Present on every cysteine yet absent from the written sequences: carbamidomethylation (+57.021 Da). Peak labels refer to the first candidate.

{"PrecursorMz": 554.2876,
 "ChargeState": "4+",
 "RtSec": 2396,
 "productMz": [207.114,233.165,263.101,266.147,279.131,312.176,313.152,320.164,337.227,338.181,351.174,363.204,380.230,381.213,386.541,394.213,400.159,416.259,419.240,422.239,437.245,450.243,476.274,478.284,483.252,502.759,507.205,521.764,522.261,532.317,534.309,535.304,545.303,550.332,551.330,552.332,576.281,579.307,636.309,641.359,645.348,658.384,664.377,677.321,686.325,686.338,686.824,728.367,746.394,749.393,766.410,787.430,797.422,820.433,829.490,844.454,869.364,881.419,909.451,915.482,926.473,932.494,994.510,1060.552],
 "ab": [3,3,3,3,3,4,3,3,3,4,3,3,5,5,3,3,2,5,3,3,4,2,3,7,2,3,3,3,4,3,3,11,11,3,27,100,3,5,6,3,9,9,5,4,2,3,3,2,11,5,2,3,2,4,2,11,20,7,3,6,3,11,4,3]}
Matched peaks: {"y2": 312.176, "y5": 645.348, "y6": 746.394, "y8": 932.494, "y9": 1060.552, "y10^2": 579.307, "y10^3": 386.541, "b3": 338.181, "b4": 437.245, "b5": 550.332, "b6": 664.377, "b8": 926.473, "y9-17^2": 522.261, "y11-17^2": 636.309, "b4-18": 419.240, "b8-17": 909.451, "int(PQS)": 313.152}
Possible peptides: {"VHTVINFDMPQSVTGYIHR": "90%"}
Modifications: none
Precursor error: +7.3 ppm
Share of listed intensity explained: 20%
Bonds covered: 11 of 18
Observed mass: 2213.121 Da
Order not shown by the fragments: V1-T3, F7-D8, S12-V13, G15-I17, H18-R19

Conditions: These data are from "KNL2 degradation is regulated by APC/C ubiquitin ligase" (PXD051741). Sample organism: Arabidopsis thaliana. Sample conditions: extract: IgG bead affinity purification, in-gel tryptic digest. Digestion enzyme: trypsin. Data acquired on maXis.